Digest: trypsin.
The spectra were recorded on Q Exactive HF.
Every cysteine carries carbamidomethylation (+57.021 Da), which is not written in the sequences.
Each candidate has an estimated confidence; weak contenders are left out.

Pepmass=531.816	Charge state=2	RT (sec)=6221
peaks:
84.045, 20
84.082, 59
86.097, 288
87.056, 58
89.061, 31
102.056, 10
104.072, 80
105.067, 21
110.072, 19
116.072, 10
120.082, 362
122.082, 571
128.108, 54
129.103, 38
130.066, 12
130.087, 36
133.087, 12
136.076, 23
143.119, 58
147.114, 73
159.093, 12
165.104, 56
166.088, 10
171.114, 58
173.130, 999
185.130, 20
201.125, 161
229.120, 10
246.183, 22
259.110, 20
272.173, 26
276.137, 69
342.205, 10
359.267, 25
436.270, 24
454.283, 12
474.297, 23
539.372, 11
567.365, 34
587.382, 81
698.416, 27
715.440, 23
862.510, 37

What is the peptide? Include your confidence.
1. SIFQLDLVK (0.99)

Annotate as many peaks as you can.
  84.045 immonium Q-NH3
  84.082 immonium K-NH3
  86.097 immonium L/I
  120.082 immonium F
  129.103 y1-H2O
  130.087 y1-NH3
  147.114 y1
  173.130 a2
  201.125 b2
  229.120 LD internal
  246.183 y2
  276.137 FQ internal
  342.205 LDL internal
  359.267 y3
  474.297 y4
  587.382 y5
  698.416 y6-NH3
  715.440 y6
  862.510 y7

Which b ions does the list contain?
b2.

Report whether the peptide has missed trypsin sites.
No missed cleavages.

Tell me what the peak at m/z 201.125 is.
The identity of the m/z 201.125 peak is b2: the first 2 residues (SI), charge 1+.

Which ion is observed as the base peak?
Peak m/z 173.130 -> a2: the first 2 residues (SI), charge 1+, minus CO.